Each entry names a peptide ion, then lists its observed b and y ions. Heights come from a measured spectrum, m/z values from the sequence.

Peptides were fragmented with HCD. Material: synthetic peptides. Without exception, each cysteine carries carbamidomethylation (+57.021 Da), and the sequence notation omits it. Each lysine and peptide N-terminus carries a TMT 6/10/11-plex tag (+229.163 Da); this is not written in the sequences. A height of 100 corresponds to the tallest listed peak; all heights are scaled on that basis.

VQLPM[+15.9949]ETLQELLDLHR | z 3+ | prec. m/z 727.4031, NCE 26
1) 175.119  41 <y1>
2) 312.178  24 <y2>
3) 383.732  10 <y6²⁺>
4) 425.262  29 <y3>
5) 457.297  16 <b2>
6) 512.283  16 <y8²⁺>
7) 540.289  57 <y4>
8) 568.825  20 <y9²⁺>
9) 570.381  100 <b3>
10) 619.349  10 <y10²⁺>
11) 653.373  67 <y5>
12) 766.457  69 <y6>
13) 805.914  18 <y13²⁺>
14) 814.469  27 <b5>
15) 895.500  78 <y7>
16) 943.512  27 <b6>
17) 1003.545  22 <b15²⁺>
18) 1023.558  86 <y8>
19) 1044.560  43 <b7>
20) 1136.642  33 <y9>
21) 1157.644  47 <b8>

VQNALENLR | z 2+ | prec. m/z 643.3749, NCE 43
1) 175.119  100 <y1>
2) 288.203  19 <y2>
3) 329.239  61 <b1>
4) 402.246  37 <y3>
5) 457.297  41 <b2>
6) 531.289  8 <y4>
7) 571.340  64 <b3>
8) 642.377  63 <b4>
9) 644.373  16 <y5>
10) 715.410  8 <y6>
11) 755.461  21 <b5>
12) 829.453  9 <y7>
13) 884.504  15 <b6>
14) 957.511  11 <y8>
15) 998.547  8 <b7>

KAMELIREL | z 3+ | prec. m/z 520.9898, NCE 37
1) 132.102  9 <y1>
2) 261.145  1 <y2>
3) 294.218  17 <b1²⁺>
4) 329.736  17 <b2²⁺>
5) 395.257  17 <b3²⁺>
6) 417.246  6 <y3>
7) 459.778  65 <b4²⁺>
8) 516.320  100 <b5²⁺>
9) 530.330  10 <y4>
10) 572.862  40 <b6²⁺>
11) 643.414  20 <y5>
12) 772.456  10 <y6>
13) 903.497  7 <y7>
14) 918.548  2 <b4>
15) 974.534  14 <y8>

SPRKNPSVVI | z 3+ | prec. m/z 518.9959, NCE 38
1) 132.102  40 <y1>
2) 231.170  40 <y2>
3) 317.202  20 <b1>
4) 521.332  20 <b5²⁺>
5) 570.356  20 <b3>
6) 613.375  80 <b7²⁺>
7) 619.893  20 <y9²⁺>
8) 662.909  100 <b8²⁺>
9) 712.443  40 <b9²⁺>